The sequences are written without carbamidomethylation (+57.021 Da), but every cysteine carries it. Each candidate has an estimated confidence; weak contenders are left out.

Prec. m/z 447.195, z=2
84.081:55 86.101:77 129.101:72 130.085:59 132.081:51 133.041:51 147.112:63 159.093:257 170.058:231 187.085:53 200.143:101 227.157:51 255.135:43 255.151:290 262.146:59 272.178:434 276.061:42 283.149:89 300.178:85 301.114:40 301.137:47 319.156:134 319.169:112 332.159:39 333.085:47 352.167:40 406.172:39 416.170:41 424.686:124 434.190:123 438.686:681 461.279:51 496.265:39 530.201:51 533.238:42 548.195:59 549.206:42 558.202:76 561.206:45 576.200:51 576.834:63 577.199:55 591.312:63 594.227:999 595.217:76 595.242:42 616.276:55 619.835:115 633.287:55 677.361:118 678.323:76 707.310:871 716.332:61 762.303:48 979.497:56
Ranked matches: {"WLCDGDK": "almost certain"}
Modifications: only the fixed ones | Molecular formula: C38H56N10O13S | Theoretical neutral mass: 892.3749 Da | Share of listed intensity explained: 58% | Backbone bonds with an ion: 5 of 6 | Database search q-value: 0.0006 | Source protein: Prolow-density lipoprotein receptor-related protein 1 (LRP1, Q07954) | Position in protein: 2792-2798 | Observed mass: 892.375 Da
Assignments: y1 at 147.112 | y3 at 319.156 | y4 at 434.190 | y5 at 594.227 | y6 at 707.310 | y1-H2O at 129.101 | y1-NH3 at 130.085 | y4-H2O at 416.170 | y5-H2O at 576.200 | y5-NH3 at 577.199 | a2 at 272.178 | parent-NH3++ at 438.686 | internal CDG at 333.085 | Imm-K-NH3 at 84.081 | Imm-W at 159.093

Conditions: Source organism: Homo sapiens. Cleavage enzyme: trypsin. Mass spectrometer: TripleTOF 5600.